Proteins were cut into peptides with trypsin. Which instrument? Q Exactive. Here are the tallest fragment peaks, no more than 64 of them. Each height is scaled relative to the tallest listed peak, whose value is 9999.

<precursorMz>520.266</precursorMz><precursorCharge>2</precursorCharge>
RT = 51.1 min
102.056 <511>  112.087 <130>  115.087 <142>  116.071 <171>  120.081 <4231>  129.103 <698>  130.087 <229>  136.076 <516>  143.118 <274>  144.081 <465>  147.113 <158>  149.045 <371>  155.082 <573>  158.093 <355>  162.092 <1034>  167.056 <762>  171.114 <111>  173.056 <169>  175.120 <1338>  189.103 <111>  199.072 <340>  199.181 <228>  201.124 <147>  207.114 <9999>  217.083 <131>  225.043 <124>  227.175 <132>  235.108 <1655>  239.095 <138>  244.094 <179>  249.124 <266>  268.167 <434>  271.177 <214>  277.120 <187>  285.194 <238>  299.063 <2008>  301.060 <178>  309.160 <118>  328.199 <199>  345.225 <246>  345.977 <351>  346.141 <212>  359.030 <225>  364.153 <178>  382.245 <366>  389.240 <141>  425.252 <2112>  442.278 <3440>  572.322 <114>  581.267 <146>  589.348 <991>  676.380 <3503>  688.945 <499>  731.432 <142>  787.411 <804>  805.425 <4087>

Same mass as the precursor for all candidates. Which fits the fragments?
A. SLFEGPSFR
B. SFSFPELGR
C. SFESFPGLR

Result: C, SFESFPGLR. The b and y ion matches total 2 for A, 4 for B and 8 for C.

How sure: 99%
Matched peaks: 207.114 is a2 | 120.081 is F immonium | 805.425 is y7 | 676.380 is y6 | 442.278 is y4 | 425.252 is y4-17 | 235.108 is b2 | 175.120 is y1 | 589.348 is y5 | 787.411 is y7-18 | 155.082 is PG internal | 102.056 is E immonium | 268.167 is PGL internal | 158.093 is y1-17 | 199.072 is ES-18 internal | 143.118 is GL-28 internal | 249.124 is FE-28 internal | 345.225 is y3 | 271.177 is y2-17 | 346.141 is b3-18 | 328.199 is y3-17 | 277.120 is FE internal | 364.153 is b3 | 217.083 is ES internal | 112.087 is R-17 immonium | 572.322 is y5-17 | 171.114 is GL internal